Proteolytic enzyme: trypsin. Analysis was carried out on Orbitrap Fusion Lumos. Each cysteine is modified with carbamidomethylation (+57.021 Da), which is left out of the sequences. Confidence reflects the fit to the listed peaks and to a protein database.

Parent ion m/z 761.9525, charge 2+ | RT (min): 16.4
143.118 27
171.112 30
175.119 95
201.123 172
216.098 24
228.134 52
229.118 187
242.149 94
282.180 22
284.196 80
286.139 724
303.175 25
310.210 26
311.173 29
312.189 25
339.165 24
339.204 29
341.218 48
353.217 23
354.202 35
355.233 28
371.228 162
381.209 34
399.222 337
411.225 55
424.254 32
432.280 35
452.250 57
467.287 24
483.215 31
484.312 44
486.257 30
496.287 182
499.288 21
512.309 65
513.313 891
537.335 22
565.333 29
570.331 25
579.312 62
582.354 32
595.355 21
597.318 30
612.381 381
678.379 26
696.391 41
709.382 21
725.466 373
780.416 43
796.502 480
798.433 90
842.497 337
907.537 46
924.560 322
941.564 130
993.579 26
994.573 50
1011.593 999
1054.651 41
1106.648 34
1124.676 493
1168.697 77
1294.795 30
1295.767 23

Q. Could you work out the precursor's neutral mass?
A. 1521.890 Da, obtained as 2 × (m/z − 1.00728).

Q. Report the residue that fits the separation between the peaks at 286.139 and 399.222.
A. The peaks are 113.083 apart, matching leucine or isoleucine (L/I) with residue mass 113.084.

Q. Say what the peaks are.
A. int LG-CO = 143.118 | int LG = 171.112 | y1 = 175.119 | a2 = 201.123 | int SQ = 216.098 | b2 = 229.118 | int LQ = 242.149 | int LGL = 284.196 | b3 = 286.139 | y2 = 303.175 | int IVP = 310.210 | int PLQ = 339.204 | a4 = 371.228 | b4-H2O = 381.209 | b4 = 399.222 | a5 = 484.312 | y4-NH3 = 496.287 | b5 = 512.309 | y4 = 513.313 | y5-NH3 = 595.355 | y5 = 612.381 | b7-H2O = 709.382 | y6 = 725.466 | b8-H2O = 780.416 | y7 = 796.502 | b8 = 798.433 | y8-NH3 = 907.537 | y8 = 924.560 | y9-NH3 = 994.573 | y9 = 1011.593 | y10 = 1124.676

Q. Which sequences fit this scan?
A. DLGLLSQAIVPLQR, high, 99%

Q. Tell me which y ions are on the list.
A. y1, y2, y4, y5, y6, y7, y8, y9 and y10.

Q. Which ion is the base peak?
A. You are looking at y9 at m/z 1011.593, which corresponds to the last 9 residues (SQAIVPLQR), charge 1+.